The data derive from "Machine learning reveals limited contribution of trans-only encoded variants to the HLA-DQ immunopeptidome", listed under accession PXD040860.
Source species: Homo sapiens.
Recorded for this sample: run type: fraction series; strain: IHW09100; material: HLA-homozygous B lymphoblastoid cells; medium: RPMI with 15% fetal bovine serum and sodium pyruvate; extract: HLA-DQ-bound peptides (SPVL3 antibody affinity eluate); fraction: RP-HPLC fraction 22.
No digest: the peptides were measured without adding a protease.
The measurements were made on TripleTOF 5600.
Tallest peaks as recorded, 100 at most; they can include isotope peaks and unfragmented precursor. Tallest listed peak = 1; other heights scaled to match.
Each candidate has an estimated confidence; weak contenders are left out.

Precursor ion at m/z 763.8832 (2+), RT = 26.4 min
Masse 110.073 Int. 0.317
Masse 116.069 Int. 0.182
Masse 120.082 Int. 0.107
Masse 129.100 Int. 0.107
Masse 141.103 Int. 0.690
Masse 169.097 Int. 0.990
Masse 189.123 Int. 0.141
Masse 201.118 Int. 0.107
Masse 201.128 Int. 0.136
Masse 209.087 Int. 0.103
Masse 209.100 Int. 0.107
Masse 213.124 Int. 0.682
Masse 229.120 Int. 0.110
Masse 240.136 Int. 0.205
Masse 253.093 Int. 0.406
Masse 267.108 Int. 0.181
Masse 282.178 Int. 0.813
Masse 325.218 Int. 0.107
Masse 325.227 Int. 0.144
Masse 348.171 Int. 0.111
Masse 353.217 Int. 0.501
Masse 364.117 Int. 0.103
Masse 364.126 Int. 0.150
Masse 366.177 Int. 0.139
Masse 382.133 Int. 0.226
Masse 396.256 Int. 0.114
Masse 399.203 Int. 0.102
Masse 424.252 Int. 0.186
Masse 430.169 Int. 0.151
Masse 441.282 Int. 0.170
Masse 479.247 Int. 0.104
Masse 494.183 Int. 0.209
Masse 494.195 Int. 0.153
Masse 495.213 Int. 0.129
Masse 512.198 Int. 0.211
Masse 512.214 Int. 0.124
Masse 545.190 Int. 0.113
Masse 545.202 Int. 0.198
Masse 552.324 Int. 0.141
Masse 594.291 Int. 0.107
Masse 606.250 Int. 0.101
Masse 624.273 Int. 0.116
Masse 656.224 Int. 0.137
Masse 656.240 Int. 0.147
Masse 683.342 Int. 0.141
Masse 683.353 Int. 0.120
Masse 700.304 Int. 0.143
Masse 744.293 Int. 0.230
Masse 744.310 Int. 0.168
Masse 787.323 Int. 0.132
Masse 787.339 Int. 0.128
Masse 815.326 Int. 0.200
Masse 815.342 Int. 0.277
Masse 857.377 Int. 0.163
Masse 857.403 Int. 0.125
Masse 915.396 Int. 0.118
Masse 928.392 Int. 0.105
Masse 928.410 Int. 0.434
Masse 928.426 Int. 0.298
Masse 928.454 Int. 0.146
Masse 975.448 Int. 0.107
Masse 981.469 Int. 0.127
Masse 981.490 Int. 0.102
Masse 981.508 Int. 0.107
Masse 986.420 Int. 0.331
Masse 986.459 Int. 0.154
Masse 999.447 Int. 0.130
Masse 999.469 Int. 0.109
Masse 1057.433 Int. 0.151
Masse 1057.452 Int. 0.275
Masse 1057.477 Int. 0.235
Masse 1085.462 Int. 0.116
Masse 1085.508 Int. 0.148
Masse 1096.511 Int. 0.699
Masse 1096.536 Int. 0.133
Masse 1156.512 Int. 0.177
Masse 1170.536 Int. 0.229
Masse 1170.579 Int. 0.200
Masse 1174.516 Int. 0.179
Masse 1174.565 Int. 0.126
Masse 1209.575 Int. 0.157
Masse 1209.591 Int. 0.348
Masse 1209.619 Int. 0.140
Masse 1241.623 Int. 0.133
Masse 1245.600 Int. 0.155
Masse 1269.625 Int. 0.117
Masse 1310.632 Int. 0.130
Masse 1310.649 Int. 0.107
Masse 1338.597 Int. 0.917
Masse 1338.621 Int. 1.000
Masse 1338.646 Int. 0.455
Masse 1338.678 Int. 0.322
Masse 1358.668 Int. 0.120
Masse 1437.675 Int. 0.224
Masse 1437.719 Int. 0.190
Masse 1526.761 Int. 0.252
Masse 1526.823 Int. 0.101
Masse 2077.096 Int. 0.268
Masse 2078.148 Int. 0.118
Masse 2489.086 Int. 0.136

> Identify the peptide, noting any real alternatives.
PALAAQYEHDLEVA
Confidence: 0.99
Competing matches: -

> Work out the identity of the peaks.
110.073: immonium H
141.103: a2
169.097: b2
189.123: y2
282.178: b3
325.227: a4
353.217: b4
364.126: int. EHD-H2O
366.177: int. HDL
382.133: int. EHD
396.256: a5
424.252: b5
430.169: int. YEH
495.213: int. EHDL
545.202: int. YEHD
552.324: b6
683.342: y6
975.448: y8
981.469: b9
1085.508: y9-H2O
1096.511: b10
1156.512: y10-H2O
1174.516: y10
1209.591: b11
1245.600: y11
1310.632: a12
1338.621: b12
1358.668: y12
1437.719: b13
1526.761: precursor

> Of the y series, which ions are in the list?
y2, y6, y8, y10, y11 and y12.

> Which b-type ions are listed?
b2, b3, b4, b5, b6, b9, b10, b11, b12 and b13.

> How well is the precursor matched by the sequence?
The deviation from the calculated m/z of 763.8779 is +6.9 ppm.